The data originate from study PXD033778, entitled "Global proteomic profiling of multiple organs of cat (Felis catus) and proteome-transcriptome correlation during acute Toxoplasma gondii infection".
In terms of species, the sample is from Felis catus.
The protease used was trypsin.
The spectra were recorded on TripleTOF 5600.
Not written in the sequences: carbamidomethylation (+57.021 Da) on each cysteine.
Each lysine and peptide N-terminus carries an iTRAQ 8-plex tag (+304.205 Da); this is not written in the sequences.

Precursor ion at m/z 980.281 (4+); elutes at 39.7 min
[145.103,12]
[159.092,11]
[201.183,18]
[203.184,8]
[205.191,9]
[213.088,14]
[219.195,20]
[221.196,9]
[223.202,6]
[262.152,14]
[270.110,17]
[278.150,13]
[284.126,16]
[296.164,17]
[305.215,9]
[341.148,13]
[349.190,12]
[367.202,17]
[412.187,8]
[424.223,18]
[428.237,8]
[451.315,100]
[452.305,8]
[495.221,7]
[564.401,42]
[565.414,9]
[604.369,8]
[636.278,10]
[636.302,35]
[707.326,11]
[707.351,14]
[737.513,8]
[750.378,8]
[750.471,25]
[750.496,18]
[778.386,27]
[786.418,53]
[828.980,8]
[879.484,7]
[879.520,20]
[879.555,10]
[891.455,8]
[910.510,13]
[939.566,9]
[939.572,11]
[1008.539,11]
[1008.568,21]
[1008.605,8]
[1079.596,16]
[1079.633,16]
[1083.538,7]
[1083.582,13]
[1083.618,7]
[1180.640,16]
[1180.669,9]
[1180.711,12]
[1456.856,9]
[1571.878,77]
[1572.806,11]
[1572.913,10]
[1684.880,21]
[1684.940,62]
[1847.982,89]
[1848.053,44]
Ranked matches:
1. KSDLFQEDLYPPTAGPDAALTAEEWLK 90%
Formula: C158[13C]21H277N40[15N]3O54; Bonds covered: 12 of 26; Source protein: Coronin (CORO1A, A0ABI7ZW73); Position in protein: 355-381; Organism: Felis catus
Annotated peaks:
[145.103,12] [none]
[159.092,11] [W immonium]
[201.183,18] [none]
[203.184,8] [none]
[205.191,9] [none]
[213.088,14] [internal PD]
[219.195,20] [none]
[221.196,9] [none]
[223.202,6] [none]
[262.152,14] [none]
[270.110,17] [internal GPD]
[278.150,13] [none]
[284.126,16] [none]
[296.164,17] [none]
[305.215,9] [none]
[341.148,13] [none]
[349.190,12] [none]
[367.202,17] [none]
[412.187,8] [none]
[424.223,18] [none]
[428.237,8] [none]
[451.315,100] [y1]
[452.305,8] [none]
[495.221,7] [none]
[564.401,42] [y2]
[565.414,9] [none]
[604.369,8] [none]
[636.278,10] [none]
[636.302,35] [none]
[707.326,11] [none]
[707.351,14] [none]
[737.513,8] [b1]
[750.378,8] [none]
[750.471,25] [y3]
[750.496,18] [none]
[778.386,27] [none]
[786.418,53] [b8 2+]
[828.980,8] [none]
[879.484,7] [y14-H2O 2+]
[879.520,20] [y4]
[879.555,10] [none]
[891.455,8] [none]
[910.510,13] [none]
[939.566,9] [none]
[939.572,11] [b3]
[1008.539,11] [none]
[1008.568,21] [y5]
[1008.605,8] [none]
[1079.596,16] [y6]
[1079.633,16] [none]
[1083.538,7] [none]
[1083.582,13] [none]
[1083.618,7] [none]
[1180.640,16] [y7]
[1180.669,9] [none]
[1180.711,12] [none]
[1456.856,9] [none]
[1571.878,77] [b8]
[1572.806,11] [none]
[1572.913,10] [none]
[1684.880,21] [none]
[1684.940,62] [b9]
[1847.982,89] [b10]
[1848.053,44] [none]